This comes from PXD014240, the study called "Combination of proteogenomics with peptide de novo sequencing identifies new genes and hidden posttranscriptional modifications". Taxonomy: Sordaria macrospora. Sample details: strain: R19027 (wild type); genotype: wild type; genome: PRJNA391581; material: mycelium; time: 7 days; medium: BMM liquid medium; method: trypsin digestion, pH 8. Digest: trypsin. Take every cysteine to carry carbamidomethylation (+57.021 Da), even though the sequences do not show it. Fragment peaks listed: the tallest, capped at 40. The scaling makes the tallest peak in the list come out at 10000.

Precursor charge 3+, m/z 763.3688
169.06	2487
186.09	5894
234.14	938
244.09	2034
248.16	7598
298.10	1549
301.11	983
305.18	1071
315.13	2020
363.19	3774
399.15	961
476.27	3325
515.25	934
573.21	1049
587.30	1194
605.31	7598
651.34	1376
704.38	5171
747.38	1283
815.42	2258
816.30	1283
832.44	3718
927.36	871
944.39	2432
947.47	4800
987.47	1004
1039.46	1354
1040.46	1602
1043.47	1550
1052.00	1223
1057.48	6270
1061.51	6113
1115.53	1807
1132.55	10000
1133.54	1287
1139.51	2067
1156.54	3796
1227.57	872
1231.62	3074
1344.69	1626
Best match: ANEEEQDKLVANDQVEIDTK (confidence 99%)
Formula: C94H154N26O40
Precursor error: +1.3 ppm
Intensity explained: 91%
Backbone bonds with an ion: 15 of 19
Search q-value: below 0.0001
Protein match: BTB domain-containing protein (SMACR_07310, A0A8S8ZHR1)
Measured neutral mass: 2287.085 Da
Peak assignments: 248.16 is y2+; 363.19 is y3+; 476.27 is y4+; 605.31 is y5+; 704.38 is y6+; 832.44 is y7+; 947.47 is y8+; 1061.51 is y9+; 1132.55 is y10+; 1231.62 is y11+; 1344.69 is y12+; 987.47 is y17++; 1052.00 is y18++; 186.09 is b2+; 315.13 is b3+; 573.21 is b5+; 816.30 is b7+; 944.39 is b8+; 1057.48 is b9+; 1156.54 is b10+; 1227.57 is b11+; 587.30 is y5-H2O+; 815.42 is y7-NH3+; 1115.53 is y10-NH3+; 169.06 is b2-NH3+; 298.10 is b3-NH3+; 927.36 is b8-NH3+; 1039.46 is b9-H2O+; 1040.46 is b9-NH3+; 1139.51 is b10-NH3+; 244.09 is int. NE; 301.11 is int. AND